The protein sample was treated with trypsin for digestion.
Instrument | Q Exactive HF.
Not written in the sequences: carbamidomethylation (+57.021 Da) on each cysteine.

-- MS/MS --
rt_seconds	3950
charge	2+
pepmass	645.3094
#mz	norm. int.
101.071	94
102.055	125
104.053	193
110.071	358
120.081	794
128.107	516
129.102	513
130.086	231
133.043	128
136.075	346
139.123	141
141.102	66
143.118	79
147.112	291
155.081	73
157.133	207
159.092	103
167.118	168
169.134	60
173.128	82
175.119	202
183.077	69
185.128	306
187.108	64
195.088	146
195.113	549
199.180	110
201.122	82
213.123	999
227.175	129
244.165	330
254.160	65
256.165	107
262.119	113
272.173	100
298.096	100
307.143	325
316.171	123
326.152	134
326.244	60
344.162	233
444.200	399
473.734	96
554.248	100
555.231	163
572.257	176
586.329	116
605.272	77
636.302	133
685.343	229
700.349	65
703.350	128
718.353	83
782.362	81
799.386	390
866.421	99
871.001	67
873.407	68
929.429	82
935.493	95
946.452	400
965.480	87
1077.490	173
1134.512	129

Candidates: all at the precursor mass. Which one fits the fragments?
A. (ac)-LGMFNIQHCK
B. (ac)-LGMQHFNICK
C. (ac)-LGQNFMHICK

A, peptide (ac)-LGMFNIQHCK.

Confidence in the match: 90%
Matched peaks: b2 213.123, imm F 120.081, b2-H2O 195.113, a1 128.107, y1-H2O 129.102, y7 946.452, y3 444.200, y6 799.386, imm H 110.071, y2 307.143, a2 185.128, y1 147.112, b3 344.162, y1-NH3 130.086, y5 685.343, imm M 104.053, y4 572.257, y8 1077.490, y4-NH3 555.231, b3-H2O 326.152, p-H2O(2+) 636.302, y9 1134.512, imm C(cam) 133.043, a3 316.171, internal FN 262.119, y4-H2O 554.248, internal HC 298.096, y7(2+) 473.734, imm Q 101.071, b6 718.353, y7-NH3 929.429, y6-NH3 782.362, b5 605.272, b6-H2O 700.349